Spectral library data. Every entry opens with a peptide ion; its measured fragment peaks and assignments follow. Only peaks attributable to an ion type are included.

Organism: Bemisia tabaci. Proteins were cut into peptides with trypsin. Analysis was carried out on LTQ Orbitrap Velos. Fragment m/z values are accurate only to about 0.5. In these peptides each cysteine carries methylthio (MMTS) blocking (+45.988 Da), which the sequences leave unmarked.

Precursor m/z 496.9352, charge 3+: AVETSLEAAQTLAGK
143.16;2.9 <a2>
171.09;11.5 <b2>
204.11;9.0 <y2>
380.56;13.4 <y8++>
401.51;21.5 <b8++>
436.96;36.6 <b9++>
444.95;8.4 <y9++>
470.30;3.6 <b5-H2O>
489.32;20.9 <y5>
490.48;8.6 <y5 M+1>
551.34;19.7 <b11++>
583.34;5.4 <b6-H2O>
586.49;14.7 <y12-H2O++>
595.43;8.6 <y12++>
601.47;41.5 <b6>
602.43;5.8 <b6 M+1>
607.86;23.4 <b12++>
617.32;37.5 <y6>
618.31;8.2 <y6 M+1>
643.50;42.4 <b13++>
650.98;100.0 <y13-H2O++>
688.35;13.6 <y7>
689.43;3.2 <y7 M+1>
712.35;2.9 <b7-H2O>
730.30;15.3 <b7>
731.40;4.7 <b7 M+1>
759.43;11.1 <y8>
801.30;17.7 <b8>
802.36;5.4 <b8 M+1>
Reliability: 0.99

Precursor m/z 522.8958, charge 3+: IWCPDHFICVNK
272.27;4.2 <a2>
300.30;9.3 <b2>
453.97;2.0 <y7++>
559.85;10.2 <y9++>
625.44;3.8 <y10-H2O++>
634.39;100.0 <y10++>
727.46;24.8 <y11++>
Reliability: 0.99

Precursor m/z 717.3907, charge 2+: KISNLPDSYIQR
242.22;1.9 <b2>
528.36;6.5 <a5>
538.34;2.4 <b5-H2O>
539.34;11.7 <b5-NH3>
540.27;2.3 <b5-NH3 M+1>
556.33;14.8 <b5>
557.33;3.4 <b5 M+1>
579.27;2.3 <y4>
666.36;31.1 <y5>
667.39;7.7 <y5 M+1>
708.22;13.9 <prec-H2O++>
768.44;17.8 <b7>
769.36;3.8 <b7 M+1>
781.41;3.0 <y6>
861.33;2.2 <y7-NH3>
878.39;100.0 <y7>
879.38;33.9 <y7 M+1>
991.38;10.9 <y8>
992.47;4.5 <y8 M+1>
1105.48;5.9 <y9>
1106.44;3.1 <y9 M+1>
1131.42;3.2 <b10>
1192.45;30.7 <y10>
1193.52;19.0 <y10 M+1>
1259.64;2.6 <b11>
1305.48;9.0 <y11>
1306.54;4.3 <y11 M+1>
Reliability: 0.99